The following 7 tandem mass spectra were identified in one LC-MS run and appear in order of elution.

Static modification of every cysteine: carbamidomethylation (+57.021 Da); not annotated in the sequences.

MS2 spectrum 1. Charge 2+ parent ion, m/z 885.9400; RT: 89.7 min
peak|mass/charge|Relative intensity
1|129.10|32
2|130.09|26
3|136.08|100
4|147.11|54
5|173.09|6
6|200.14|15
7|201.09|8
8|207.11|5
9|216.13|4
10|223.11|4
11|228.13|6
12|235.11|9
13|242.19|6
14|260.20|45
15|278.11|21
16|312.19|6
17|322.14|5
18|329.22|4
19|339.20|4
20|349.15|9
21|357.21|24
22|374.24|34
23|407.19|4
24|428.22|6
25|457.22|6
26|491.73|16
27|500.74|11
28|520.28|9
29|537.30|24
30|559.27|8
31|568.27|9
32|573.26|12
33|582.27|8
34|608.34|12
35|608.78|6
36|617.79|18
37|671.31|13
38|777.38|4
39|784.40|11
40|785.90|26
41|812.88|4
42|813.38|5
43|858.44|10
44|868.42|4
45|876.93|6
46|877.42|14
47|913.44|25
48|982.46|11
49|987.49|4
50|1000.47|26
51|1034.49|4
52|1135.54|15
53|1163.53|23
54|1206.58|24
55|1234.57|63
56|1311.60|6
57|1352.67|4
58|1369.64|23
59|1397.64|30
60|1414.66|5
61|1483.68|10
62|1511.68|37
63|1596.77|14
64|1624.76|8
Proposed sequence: AEARNELESYAYNLK
Probability: 99%
Peaks accounted for:
* 136.08 = immonium Y
* 1234.57 = b(11)
* 147.11 = y(1)
* 260.20 = y(2)
* 1511.68 = b(13)
* 374.24 = y(3)
* 129.10 = y(1)-H2O
* 1397.64 = b(12)
* 130.09 = y(1)-NH3
* 1000.47 = b(9)
* 785.90 = y(13)²⁺
* 913.44 = b(8)
* 1206.58 = a(11)
* 357.21 = y(3)-NH3
* 537.30 = y(4)
* 1369.64 = a(12)
* 1163.53 = b(10)
* 278.11 = int YN
* 617.79 = b(11)²⁺
* 491.73 = b(9)-H2O²⁺
* 200.14 = int NL-CO
* 1135.54 = a(10)
* 1596.77 = a(14)
* 877.42 = precursor-NH3²⁺
* 671.31 = b(6)
* 608.34 = y(5)
* 573.26 = b(10)-H2O²⁺
* 500.74 = b(9)²⁺
* 982.46 = b(9)-H2O
* 784.40 = b(7)
* 1483.68 = a(13)
* 858.44 = y(7)
* 235.11 = int YA
* 349.15 = int AYN
* 520.28 = y(4)-NH3
* 582.27 = b(10)²⁺
* 1624.76 = b(14)
* 201.09 = b(2)
* 608.78 = b(11)-H2O²⁺
* 876.93 = precursor-H2O²⁺
* 228.13 = int NL
* 242.19 = y(2)-H2O
* 173.09 = a(2)
* 457.22 = b(8)²⁺
* 428.22 = b(4)
* 322.14 = int SYA
* 813.38 = b(14)²⁺ iso1
* 207.11 = int YA-CO
* 812.88 = b(14)²⁺
* 987.49 = y(8)
* 777.38 = y(13)-NH3²⁺

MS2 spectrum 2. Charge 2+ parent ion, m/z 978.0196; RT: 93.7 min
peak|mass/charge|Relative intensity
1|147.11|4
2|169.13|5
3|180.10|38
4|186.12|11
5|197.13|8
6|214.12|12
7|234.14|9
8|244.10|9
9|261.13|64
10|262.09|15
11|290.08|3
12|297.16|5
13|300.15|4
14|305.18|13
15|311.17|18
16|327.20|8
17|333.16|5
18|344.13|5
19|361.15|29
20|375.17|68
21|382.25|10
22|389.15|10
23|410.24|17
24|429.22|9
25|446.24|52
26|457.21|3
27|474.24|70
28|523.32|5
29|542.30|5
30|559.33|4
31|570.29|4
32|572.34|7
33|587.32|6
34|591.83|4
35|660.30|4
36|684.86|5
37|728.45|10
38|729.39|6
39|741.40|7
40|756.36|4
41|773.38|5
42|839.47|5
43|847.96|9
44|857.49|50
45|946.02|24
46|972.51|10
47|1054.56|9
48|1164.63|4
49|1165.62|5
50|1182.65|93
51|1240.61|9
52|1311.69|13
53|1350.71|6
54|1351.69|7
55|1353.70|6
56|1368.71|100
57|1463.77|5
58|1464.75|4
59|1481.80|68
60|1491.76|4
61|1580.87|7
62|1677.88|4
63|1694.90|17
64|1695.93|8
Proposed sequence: IM(ox)NVIGEPIDERGPIASK
Probability: 99%
Peaks accounted for:
* 1368.71 = y(13)
* 1182.65 = y(11)
* 474.24 = b(4)
* 375.17 = b(3)
* 1481.80 = y(14)
* 261.13 = b(2)
* 446.24 = a(4)
* 857.49 = y(8)
* 361.15 = int M(ox)NV
* 946.02 = precursor-CH4SO²⁺
* 311.17 = b(3)-CH4SO
* 1694.90 = y(16)
* 410.24 = b(4)-CH4SO
* 262.09 = int M(ox)N
* 1311.69 = y(12)
* 305.18 = y(3)
* 214.12 = int NV
* 186.12 = int NV-CO
* 972.51 = y(9)
* 234.14 = y(2)
* 847.96 = y(16)²⁺
* 327.20 = int NVI
* 197.13 = b(2)-CH4SO
* 1580.87 = y(15)
* 741.40 = y(14)²⁺
* 572.34 = y(6)
* 1351.69 = y(13)-NH3
* 1350.71 = y(13)-H2O
* 587.32 = b(5)
* 684.86 = y(13)²⁺
* 1165.62 = y(11)-NH3
* 523.32 = b(5)-CH4SO
* 839.47 = y(8)-H2O
* 773.38 = b(7)
* 147.11 = y(1)
* 559.33 = a(5)
* 1164.63 = y(11)-H2O
* 1677.88 = y(16)-NH3
* 300.15 = int IGE
* 591.83 = y(11)²⁺
* 756.36 = b(7)-NH3
* 570.29 = b(5)-NH3
* 457.21 = b(4)-NH3

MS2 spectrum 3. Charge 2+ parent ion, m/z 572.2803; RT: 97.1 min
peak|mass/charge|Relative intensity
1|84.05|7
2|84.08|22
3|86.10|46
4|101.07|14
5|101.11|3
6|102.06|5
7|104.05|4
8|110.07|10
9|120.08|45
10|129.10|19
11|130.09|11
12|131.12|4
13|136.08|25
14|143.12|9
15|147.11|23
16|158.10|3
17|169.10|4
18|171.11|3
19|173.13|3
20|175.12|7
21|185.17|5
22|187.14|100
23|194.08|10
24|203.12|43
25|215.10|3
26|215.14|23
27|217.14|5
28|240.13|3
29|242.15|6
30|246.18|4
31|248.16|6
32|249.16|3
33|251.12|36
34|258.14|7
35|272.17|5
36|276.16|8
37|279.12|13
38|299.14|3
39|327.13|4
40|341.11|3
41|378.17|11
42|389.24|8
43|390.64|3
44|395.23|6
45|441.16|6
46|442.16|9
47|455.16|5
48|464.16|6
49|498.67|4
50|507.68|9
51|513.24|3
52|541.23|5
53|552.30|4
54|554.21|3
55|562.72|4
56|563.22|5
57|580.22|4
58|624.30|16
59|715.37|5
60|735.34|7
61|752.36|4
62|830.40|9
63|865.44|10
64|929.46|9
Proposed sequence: FMLQGGDFTK
Probability: 99%
Peaks accounted for:
* 86.10 = immonium L/I
* 120.08 = immonium F
* 251.12 = a(2)
* 147.11 = y(1)
* 84.08 = immonium K-NH3
* 129.10 = y(1)-H2O
* 624.30 = y(6)
* 101.07 = immonium Q
* 130.09 = y(1)-NH3
* 865.44 = y(8)
* 84.05 = immonium Q-NH3
* 735.34 = y(7)-NH3
* 395.23 = y(3)
* 248.16 = y(2)
* 104.05 = immonium M
* 752.36 = y(7)
* 101.11 = immonium K
Probable co-eluting peptide: TLVDYYIEK, charge 2, m/z 572.30; its peaks: b(2) 215.14, y(2) 276.16, y(3) 389.24, y(4) 552.30, y(5) 715.37, y(6) 830.40, y(7) 929.46

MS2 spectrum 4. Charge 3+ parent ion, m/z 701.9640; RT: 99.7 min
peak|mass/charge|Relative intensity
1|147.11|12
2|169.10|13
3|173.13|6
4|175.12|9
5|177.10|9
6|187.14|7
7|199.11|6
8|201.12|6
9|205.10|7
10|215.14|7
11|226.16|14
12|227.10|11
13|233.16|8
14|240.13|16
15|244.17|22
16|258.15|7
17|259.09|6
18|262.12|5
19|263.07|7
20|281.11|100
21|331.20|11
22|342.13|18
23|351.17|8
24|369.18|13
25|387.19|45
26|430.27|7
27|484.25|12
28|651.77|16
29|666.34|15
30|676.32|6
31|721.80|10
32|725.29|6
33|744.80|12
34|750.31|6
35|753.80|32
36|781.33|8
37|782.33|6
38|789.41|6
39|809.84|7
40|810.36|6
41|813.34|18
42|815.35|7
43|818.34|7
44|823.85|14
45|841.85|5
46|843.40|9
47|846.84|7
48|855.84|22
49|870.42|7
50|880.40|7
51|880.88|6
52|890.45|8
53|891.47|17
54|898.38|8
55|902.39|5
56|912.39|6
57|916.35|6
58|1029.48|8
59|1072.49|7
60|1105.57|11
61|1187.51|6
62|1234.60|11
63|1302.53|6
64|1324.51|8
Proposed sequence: KEEPKEESDDDM(ox)GFGLFD
Probability: 99%
Peaks accounted for:
* 281.11 = y(2)
* 387.19 = b(3)
* 753.80 = b(13)²⁺
* 855.84 = b(15)²⁺
* 240.13 = b(2)-H2O
* 651.77 = b(11)²⁺
* 226.16 = int PK
* 369.18 = b(3)-H2O
* 744.80 = b(13)-H2O²⁺
* 227.10 = int EP
* 177.10 = int GF-CO
* 846.84 = b(15)-H2O²⁺
* 263.07 = int DM(ox)
* 818.34 = b(14)-H2O²⁺
* 1072.49 = b(9)
* 205.10 = int GF
* 870.42 = b(7)
* 258.15 = b(2)
* 259.09 = int EE
* 1187.51 = b(10)
* 1302.53 = b(11)
* 912.39 = b(16)²⁺
* 725.29 = b(12)²⁺
* 199.11 = int EP-CO
* 262.12 = int GFG

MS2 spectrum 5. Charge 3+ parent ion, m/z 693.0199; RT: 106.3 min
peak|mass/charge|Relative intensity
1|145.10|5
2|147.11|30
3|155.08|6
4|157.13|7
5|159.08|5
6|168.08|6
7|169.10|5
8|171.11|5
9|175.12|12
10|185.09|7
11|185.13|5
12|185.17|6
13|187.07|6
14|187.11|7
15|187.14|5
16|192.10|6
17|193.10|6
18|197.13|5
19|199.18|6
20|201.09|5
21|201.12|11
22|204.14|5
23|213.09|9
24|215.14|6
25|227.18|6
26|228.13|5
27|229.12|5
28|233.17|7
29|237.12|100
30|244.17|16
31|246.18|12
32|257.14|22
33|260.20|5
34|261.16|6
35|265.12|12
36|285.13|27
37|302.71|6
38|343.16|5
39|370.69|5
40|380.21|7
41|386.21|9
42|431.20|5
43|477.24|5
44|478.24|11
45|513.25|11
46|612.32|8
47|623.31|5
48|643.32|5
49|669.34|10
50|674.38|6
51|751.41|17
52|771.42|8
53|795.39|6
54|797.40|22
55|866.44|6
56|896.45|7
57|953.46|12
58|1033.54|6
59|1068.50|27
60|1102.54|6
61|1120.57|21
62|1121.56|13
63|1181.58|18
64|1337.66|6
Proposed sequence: HFIDVGAGVIDSDYRGEVK
Probability: 99%
Peaks accounted for:
* 147.11 = y(1)
* 285.13 = b(2)
* 1068.50 = y(9)
* 797.40 = b(8)
* 257.14 = a(2)
* 1181.58 = y(10)
* 751.41 = y(6)
* 953.46 = y(8)
* 246.18 = y(2)
* 513.25 = b(4)
* 669.34 = b(6)
* 612.32 = b(5)
* 896.45 = b(9)
* 380.21 = b(3)-H2O
* 866.44 = y(7)
* 1337.66 = y(12)
* 370.69 = b(7)²⁺
* 228.13 = int VGA
* 477.24 = y(8)²⁺
* 343.16 = int DVGA

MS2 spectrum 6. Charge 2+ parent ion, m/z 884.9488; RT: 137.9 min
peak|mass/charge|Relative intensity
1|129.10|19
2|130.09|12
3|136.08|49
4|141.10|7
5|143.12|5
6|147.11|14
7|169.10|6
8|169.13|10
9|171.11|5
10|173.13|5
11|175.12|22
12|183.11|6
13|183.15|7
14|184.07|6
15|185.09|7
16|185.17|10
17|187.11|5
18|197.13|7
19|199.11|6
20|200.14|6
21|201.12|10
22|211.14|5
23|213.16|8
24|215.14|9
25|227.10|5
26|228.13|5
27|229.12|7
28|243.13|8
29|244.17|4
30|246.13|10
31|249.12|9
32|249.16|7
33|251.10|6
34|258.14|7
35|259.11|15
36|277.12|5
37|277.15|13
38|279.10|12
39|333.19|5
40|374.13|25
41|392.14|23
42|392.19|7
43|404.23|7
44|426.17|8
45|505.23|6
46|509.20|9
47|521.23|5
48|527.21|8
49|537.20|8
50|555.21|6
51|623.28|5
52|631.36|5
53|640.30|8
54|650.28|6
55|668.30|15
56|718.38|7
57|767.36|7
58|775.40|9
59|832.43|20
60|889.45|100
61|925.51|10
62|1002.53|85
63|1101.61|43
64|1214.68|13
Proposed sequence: EFDYLVIGGGSGGIASAR
Probability: 99%
Peaks accounted for:
* 889.45 = y(11)
* 1002.53 = y(12)
* 136.08 = immonium Y
* 1101.61 = y(13)
* 374.13 = b(3)-H2O
* 175.12 = y(1)
* 832.43 = y(10)
* 259.11 = b(2)-H2O
* 668.30 = b(5)
* 277.15 = int YL
* 1214.68 = y(14)
* 279.10 = int DY
* 185.17 = int LV-CO
* 775.40 = y(9)
* 249.12 = a(2)
* 426.17 = int FDY
* 537.20 = b(4)-H2O
* 640.30 = a(5)
* 527.21 = a(4)
* 213.16 = int LV
* 249.16 = int YL-CO
* 767.36 = b(6)
* 404.23 = y(4)
* 718.38 = y(8)
* 555.21 = b(4)
* 650.28 = b(5)-H2O
* 251.10 = int DY-CO
* 333.19 = y(3)
* 171.11 = int IG
* 228.13 = int IGG
* 631.36 = y(7)
* 277.12 = b(2)
* 143.12 = int IG-CO

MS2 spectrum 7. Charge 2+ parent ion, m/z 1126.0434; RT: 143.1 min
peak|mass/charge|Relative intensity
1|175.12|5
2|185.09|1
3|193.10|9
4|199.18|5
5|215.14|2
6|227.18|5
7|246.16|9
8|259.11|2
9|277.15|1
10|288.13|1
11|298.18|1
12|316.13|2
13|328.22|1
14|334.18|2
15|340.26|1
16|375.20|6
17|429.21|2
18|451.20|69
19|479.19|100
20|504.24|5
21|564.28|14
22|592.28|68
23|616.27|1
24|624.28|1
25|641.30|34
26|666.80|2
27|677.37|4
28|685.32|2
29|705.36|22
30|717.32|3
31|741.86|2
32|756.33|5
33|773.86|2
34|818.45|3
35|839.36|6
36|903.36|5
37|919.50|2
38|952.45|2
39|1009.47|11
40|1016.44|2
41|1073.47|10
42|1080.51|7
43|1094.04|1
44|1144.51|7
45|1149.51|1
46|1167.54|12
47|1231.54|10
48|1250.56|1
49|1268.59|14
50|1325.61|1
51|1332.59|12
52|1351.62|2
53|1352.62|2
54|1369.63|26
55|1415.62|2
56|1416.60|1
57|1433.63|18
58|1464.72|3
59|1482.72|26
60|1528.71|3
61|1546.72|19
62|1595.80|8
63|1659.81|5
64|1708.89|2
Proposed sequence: (pyro)-QFGYLILTTSAGIM(ox)DHEEAR
Probability: 99%
Peaks accounted for:
* 479.19 = b(4)
* 451.20 = a(4)
* 592.28 = b(5)
* 641.30 = y(5)
* 1482.72 = y(14)-CH4SO
* 1369.63 = y(13)-CH4SO
* 705.36 = b(6)
* 1546.72 = y(14)
* 1433.63 = y(13)
* 564.28 = a(5)
* 1268.59 = y(12)-CH4SO
* 1332.59 = y(12)
* 1167.54 = y(11)-CH4SO
* 1009.47 = y(9)-CH4SO
* 1231.54 = y(11)
* 1073.47 = y(9)
* 246.16 = y(2)
* 1595.80 = y(15)-CH4SO
* 1080.51 = y(10)-CH4SO
* 1144.51 = y(10)
* 839.36 = y(7)-CH4SO
* 375.20 = y(3)
* 175.12 = y(1)
* 1659.81 = y(15)
* 756.33 = y(6)
* 199.18 = int LI-CO
* 227.18 = int LI
* 504.24 = y(4)
* 903.36 = y(7)
* 677.37 = a(6)
* 818.45 = b(7)
* 1528.71 = y(14)-H2O
* 717.32 = y(13)²⁺
* 316.13 = b(3)
* 773.86 = y(14)²⁺
* 259.11 = b(2)
* 215.14 = int LT
* 334.18 = int GYL
* 952.45 = y(8)-CH4SO
* 1016.44 = y(8)
* 666.80 = y(12)²⁺
* 1415.62 = y(13)-H2O
* 1708.89 = y(16)-CH4SO
* 919.50 = b(8)
* 685.32 = y(13)-CH4SO²⁺
* 741.86 = y(14)-CH4SO²⁺
* 328.22 = int ILT
* 616.27 = y(11)²⁺
* 277.15 = int YL
* 1416.60 = y(13)-NH3
* 288.13 = a(3)
* 624.28 = y(5)-NH3
* 340.26 = int LIL
* 1094.04 = precursor-CH4SO²⁺

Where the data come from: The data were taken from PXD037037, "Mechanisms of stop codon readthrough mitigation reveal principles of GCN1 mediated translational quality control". The study's record names Caenorhabditis elegans and Homo sapiens. Worm lysates were used for GFP-Trap or UV-crosslinked biotinylated-probe mRNA pull-down. Bound proteins were digested on-bead with the iST kit (trypsin) and measured label-free on a Q Exactive HF. Enzyme used for proteolysis: trypsin. The mass spectrometer used was Q Exactive HF, with HCD as the fragmentation method.